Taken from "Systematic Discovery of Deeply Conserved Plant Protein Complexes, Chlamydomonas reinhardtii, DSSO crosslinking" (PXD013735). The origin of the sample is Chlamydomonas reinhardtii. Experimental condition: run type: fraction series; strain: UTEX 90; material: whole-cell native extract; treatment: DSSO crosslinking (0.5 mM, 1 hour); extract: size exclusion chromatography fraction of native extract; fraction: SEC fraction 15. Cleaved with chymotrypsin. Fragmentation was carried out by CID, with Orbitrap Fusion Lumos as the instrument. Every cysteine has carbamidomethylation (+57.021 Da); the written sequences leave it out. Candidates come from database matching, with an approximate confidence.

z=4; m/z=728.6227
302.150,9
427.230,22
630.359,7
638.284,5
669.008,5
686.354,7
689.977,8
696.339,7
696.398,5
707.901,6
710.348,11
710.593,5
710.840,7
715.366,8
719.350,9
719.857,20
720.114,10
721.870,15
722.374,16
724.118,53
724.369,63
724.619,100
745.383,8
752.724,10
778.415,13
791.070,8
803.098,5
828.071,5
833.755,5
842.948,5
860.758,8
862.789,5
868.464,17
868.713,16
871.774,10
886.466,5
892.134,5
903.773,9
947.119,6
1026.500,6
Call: QGINQDISRESQLANREQVDAARAEL - 90%
Modifications: none; Elemental formula: C118H199N41O45; Calculated mass: 2910.4544 Da; Bond coverage: 10 of 25; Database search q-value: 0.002; Protein's organism: Chlamydomonas reinhardtii; Residues whose order the peaks leave open: Q1-I3, I7-Q12, N15-V19, A21-R23, A24-L26
Annotation: 724.62: parent-NH3++++ isotope, 724.37: parent-NH3++++, 724.12: parent-H2O++++, 427.23: internal QLAN, 722.37: y13++ isotope, 721.87: y13++, 778.42: y14++, 871.77: y23+++, 752.72: y20+++, 745.38: y7, 860.76: b23+++, 791.07: y21+++, 630.36: y6, 686.35: y12++, 638.28: b6-H2O, 833.76: y22+++